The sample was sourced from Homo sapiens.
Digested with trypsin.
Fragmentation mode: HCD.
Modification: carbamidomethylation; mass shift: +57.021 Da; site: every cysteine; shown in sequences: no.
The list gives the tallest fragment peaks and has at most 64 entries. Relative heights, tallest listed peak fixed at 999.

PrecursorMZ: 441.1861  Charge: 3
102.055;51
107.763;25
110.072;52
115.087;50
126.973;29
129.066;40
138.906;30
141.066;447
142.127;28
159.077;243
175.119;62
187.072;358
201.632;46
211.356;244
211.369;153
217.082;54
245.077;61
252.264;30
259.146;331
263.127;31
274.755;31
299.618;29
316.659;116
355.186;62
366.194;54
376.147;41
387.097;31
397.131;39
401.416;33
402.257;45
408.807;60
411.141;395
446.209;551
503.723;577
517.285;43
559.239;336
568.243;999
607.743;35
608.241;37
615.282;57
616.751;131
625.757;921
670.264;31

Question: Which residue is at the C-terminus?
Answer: Residue: arginine (R).

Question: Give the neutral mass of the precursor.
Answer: That works out to 1320.536 Da: (m/z − 1.00728) × 3.

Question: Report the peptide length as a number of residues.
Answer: Peptide length = 11 residues.

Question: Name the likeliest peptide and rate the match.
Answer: ADEDCVDDRAR [almost certain]

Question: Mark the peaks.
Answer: 568.243 -> y_9^2, 625.757 -> y_10^2, 503.723 -> y_8^2, 446.209 -> y_7^2, 187.072 -> b_2, 559.239 -> y_9-H2O^2, 259.146 -> y_4^2, 159.077 -> a_2, 616.751 -> y_10-H2O^2, 316.659 -> y_5^2, 175.119 -> y_1, 245.077 -> DE internal, 615.282 -> y_5-NH3, 217.082 -> DE-CO internal, 366.194 -> y_6^2, 102.055 -> immonium E, 201.632 -> y_3^2, 402.257 -> y_3, 517.285 -> y_4